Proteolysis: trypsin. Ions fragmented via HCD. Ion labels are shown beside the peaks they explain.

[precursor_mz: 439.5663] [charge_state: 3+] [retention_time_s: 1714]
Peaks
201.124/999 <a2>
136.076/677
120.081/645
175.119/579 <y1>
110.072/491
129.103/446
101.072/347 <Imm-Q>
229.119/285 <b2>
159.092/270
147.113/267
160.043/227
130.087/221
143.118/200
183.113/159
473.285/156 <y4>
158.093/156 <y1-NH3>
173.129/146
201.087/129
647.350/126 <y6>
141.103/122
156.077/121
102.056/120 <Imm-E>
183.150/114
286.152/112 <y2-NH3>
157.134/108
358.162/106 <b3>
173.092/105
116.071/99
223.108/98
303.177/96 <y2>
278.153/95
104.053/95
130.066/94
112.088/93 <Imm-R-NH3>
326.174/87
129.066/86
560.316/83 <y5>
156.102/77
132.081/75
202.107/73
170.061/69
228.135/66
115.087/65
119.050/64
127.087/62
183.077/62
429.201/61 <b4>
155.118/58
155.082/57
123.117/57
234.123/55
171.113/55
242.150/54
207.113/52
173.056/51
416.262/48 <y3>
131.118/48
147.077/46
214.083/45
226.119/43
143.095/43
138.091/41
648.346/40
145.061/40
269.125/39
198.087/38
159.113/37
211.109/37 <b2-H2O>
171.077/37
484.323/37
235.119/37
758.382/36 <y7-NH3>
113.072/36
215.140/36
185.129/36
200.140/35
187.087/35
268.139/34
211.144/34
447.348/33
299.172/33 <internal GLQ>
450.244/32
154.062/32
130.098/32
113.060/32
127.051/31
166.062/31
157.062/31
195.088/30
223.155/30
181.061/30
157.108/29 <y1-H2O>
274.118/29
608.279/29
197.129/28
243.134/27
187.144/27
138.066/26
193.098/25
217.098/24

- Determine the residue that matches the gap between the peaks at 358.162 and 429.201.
  That is a gap of 71.039, so it matches alanine (A) (residue mass 71.037).

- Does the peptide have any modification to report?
  Negative.

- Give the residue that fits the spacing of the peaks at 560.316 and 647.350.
  A gap of 87.034 fits serine (S), residue mass 87.032.

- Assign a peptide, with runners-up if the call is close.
  DLEALQSSGLQR
ID confidence: very high

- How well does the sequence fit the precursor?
  Error in ppm: +2.9 (calculated m/z 439.5650).

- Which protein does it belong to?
  Prominin-2 (PROM2, Q8N271), residues 605 to 616.

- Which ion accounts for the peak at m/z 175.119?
  m/z 175.119 represents y1, namely the last residue (R), charge 1+.